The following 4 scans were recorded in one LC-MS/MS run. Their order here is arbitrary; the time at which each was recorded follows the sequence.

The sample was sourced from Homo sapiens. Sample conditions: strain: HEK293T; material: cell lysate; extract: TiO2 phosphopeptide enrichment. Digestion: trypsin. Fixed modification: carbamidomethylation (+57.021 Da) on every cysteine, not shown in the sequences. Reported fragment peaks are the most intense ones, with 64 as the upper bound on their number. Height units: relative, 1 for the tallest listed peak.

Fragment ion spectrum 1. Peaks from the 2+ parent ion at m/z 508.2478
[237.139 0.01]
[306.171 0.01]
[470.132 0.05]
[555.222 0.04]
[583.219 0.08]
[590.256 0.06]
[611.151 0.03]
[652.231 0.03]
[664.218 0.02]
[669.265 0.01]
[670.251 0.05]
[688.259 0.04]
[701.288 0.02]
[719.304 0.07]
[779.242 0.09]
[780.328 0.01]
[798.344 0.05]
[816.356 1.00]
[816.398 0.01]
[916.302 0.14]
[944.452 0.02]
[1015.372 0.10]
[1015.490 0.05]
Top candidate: AKPEY[+79.9663]ISK, 99%
Identified fragments:
mz,ion
470.13,int(PEY[+79.9663])
583.22,int(PEY[+79.9663]I)
590.26,y4
669.27,b5
670.25,int(PEY[+79.9663]IS)
701.29,y5-H2O
719.30,y5
798.34,y6-H2O
816.36,y6
944.45,y7
1015.49,parent
Eluted at 11.5 min

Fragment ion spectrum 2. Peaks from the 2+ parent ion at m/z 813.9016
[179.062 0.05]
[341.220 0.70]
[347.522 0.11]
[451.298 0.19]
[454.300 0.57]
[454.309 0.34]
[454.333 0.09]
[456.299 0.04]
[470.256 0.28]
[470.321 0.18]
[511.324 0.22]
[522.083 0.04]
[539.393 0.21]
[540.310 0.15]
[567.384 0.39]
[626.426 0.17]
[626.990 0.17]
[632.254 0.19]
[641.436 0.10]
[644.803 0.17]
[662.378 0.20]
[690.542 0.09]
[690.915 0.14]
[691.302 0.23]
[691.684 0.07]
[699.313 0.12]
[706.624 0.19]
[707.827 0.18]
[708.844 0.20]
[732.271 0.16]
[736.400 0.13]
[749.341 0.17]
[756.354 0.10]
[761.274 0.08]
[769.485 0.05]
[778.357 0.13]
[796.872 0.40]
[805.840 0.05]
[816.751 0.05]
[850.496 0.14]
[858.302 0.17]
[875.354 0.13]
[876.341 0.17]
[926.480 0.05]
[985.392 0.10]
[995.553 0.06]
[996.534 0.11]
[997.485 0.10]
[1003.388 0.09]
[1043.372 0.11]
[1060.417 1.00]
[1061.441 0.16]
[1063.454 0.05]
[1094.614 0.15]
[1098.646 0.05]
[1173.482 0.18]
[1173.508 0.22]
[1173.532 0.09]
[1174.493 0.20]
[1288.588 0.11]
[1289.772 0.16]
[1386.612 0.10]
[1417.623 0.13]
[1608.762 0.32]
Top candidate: IVQLLGQNEVDY[+79.9663]R, 99%
Identified fragments:
mz,ion
341.22,b3
454.30,b4
539.39,a5
567.38,b5
632.25,y4
699.31,y11-NH3++
707.83,y11++
761.27,y5
858.30,y6-NH3
985.39,y7-H2O
995.55,b9
1003.39,y7
1043.37,y8-NH3
1060.42,y8
1094.61,b10
1173.48,y9
1174.49,y9 iso1
Eluted at 36.8 min

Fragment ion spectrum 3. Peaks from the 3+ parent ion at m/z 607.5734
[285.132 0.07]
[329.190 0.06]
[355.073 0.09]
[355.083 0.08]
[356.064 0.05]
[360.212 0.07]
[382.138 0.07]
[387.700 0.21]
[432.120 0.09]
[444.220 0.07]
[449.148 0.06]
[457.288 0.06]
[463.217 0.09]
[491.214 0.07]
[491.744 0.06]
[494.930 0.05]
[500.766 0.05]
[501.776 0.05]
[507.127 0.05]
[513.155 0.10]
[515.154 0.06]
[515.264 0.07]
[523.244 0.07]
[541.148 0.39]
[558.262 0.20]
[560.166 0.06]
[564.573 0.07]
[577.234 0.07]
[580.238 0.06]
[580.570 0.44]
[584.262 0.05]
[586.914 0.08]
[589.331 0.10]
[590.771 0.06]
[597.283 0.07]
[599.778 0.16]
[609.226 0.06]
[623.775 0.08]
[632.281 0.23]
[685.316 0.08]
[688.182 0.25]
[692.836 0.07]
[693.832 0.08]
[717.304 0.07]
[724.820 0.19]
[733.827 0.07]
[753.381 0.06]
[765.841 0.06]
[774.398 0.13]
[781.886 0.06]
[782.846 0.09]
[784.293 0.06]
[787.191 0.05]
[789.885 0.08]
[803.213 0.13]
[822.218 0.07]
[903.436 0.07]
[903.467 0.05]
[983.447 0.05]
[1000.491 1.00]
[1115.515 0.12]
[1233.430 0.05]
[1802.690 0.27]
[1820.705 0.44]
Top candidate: EY[+79.9663]WM[+15.9949]DPEGEMKPGR, 99%
Identified fragments:
mz,ion
329.19,y3
355.07,b2-H2O
387.70,y7++
449.15,int(WM[+15.9949]D)
457.29,y4
491.74,y9-H2O++
541.15,b3-H2O
558.26,y10++
688.18,b4-H2O
724.82,y12++
774.40,y7
803.21,b5-H2O
903.44,y8
1000.49,y9
1115.52,y10
1820.71,parent
Eluted at 27.6 min

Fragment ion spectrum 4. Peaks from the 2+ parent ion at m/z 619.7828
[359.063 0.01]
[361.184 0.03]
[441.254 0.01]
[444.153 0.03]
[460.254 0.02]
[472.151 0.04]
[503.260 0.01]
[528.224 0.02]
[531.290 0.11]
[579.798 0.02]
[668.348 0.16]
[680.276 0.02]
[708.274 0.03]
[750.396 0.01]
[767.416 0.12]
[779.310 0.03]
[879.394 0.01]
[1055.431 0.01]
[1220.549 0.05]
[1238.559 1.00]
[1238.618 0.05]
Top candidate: Y[+79.9663]DIVHAVGER, 99%
Identified fragments:
mz,ion
359.06,b2
361.18,y3
444.15,a3
460.25,y4
472.15,b3
531.29,y5
668.35,y6
680.28,a5
708.27,b5
750.40,y7-NH3
767.42,y7
779.31,b6
1238.56,parent
Eluted at 25.0 min